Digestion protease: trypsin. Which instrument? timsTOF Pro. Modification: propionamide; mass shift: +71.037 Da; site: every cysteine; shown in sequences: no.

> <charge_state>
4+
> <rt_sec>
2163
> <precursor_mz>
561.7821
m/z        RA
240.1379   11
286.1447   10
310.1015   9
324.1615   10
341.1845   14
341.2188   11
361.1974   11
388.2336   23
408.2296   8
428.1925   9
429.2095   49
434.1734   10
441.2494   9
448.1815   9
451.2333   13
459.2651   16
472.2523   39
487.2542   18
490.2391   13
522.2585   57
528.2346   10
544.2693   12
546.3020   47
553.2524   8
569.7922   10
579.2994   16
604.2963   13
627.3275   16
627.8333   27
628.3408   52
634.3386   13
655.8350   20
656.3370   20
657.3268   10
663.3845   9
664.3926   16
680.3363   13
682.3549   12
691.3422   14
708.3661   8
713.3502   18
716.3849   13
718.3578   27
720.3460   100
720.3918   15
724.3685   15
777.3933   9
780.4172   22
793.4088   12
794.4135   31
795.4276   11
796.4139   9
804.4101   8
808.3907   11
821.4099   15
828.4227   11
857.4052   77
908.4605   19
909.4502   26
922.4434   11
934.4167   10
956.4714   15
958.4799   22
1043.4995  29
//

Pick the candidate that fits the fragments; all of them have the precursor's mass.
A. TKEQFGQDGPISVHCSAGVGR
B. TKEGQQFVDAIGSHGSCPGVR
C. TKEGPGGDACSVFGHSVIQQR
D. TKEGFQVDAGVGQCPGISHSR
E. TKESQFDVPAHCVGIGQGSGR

A fits best. Matches (b and y ions) = 16 for A, 3 for B, 0 for C, 3 for D and 0 for E.

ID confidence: 99%
Fragment ions: 388.2336 y4 | 459.2651 y5 | 546.3020 y6 | 720.3460 y7 | 857.4052 y8 | 429.2095 y8²⁺ | 956.4714 y9 | 1043.4995 y10 | 522.2585 y10²⁺ | 627.3275 y12²⁺ | 655.8350 y13²⁺ | 713.3502 y14²⁺ | 777.3933 y15²⁺ | 487.2542 b4 | 691.3422 b6 | 934.4167 b8 | 569.7922 y11-H2O²⁺ | 341.1845 b3-H2O | 448.1815 FGQD internal | 656.3370 y13²⁺ iso1